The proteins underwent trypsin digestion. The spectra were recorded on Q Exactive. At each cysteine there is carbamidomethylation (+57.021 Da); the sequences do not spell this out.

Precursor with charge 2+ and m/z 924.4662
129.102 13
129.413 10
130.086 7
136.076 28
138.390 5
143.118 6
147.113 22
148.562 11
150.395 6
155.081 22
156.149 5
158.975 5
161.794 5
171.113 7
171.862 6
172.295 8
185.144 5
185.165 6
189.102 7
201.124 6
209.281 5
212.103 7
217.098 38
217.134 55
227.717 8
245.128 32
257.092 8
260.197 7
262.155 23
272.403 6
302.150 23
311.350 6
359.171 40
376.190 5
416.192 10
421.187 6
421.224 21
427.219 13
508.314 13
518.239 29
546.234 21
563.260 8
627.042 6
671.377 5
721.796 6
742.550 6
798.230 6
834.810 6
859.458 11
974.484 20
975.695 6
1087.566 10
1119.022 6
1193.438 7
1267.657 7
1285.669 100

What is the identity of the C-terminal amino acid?
K, lysine.

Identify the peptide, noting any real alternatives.
FGPFNPTLDSTYTFLK - firm, 98%

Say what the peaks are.
y1-H2O at 129.102; y1-NH3 at 130.086; immonium Y at 136.076; y1 at 147.113; y2 at 260.197; b3 at 302.150; internal-PFN at 359.171; internal-GPFN at 416.192; internal-PTLD at 427.219; y4 at 508.314; b5-NH3 at 546.234; b5 at 563.260; y5 at 671.377; y7 at 859.458; y8 at 974.484; y9 at 1087.566; y11-H2O at 1267.657; y11 at 1285.669

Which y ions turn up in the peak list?
y1, y2, y4, y5, y7, y8, y9 and y11.

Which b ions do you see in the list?
b3 and b5.

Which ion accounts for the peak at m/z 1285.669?
m/z 1285.669 = y11; the last 11 residues (PTLDSTYTFLK), charge 1+.